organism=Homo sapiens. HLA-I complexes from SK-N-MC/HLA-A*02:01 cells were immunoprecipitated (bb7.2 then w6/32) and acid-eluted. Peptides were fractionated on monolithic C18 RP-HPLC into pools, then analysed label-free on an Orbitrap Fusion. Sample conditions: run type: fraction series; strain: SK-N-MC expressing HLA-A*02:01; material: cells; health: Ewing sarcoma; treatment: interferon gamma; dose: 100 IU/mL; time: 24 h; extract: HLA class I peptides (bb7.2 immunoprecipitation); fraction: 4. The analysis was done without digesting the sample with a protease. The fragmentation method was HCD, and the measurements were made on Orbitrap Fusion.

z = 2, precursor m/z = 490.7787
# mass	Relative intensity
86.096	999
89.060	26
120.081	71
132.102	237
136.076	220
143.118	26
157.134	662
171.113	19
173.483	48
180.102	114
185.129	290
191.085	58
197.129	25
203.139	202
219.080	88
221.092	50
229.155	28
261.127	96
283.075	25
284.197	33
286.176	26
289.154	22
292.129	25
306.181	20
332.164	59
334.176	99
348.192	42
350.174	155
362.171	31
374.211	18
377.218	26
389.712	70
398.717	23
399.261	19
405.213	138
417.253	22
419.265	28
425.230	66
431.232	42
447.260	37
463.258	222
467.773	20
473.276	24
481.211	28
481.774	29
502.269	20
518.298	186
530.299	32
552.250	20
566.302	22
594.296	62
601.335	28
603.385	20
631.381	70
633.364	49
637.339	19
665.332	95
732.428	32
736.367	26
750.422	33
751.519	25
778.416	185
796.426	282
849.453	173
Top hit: AIYGIIM[Oxidation]AI, probability 99%
Mods: oxidation on M7; Calculated mass: 979.5412 Da; Intensity explained: 82%; Bond coverage: 7 of 8; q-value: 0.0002; Protein match: V-type proton ATPase 21 kDa proteolipid subunit c'' (ATP6V0B, Q99437); Position in protein: 101-109
Ions assigned:
L/I immonium	86.10
y1	132.10
Y immonium	136.08
int. GI-CO	143.12
a2	157.13
int. GI	171.11
b2	185.13
int. M[Oxidation]A-CO	191.09
y2	203.14
int. M[Oxidation]A	219.08
int. YG	221.09
int. IM[Oxidation]	261.13
int. GII	284.20
y3-CH4SO	286.18
y3-H2O	332.16
int. IYG	334.18
b3	348.19
y3	350.17
int. IIM[Oxidation]	374.21
a4	377.22
y4-CH4SO	399.26
b4	405.21
int. GIIM[Oxidation]	431.23
int. IYGI	447.26
y4	463.26
precursor-H2O++	481.77
b5	518.30
a6	603.39
b6	631.38
y6	633.36
y7-CH4SO	732.43
a7	750.42
b7	778.42
y7	796.43
b8	849.45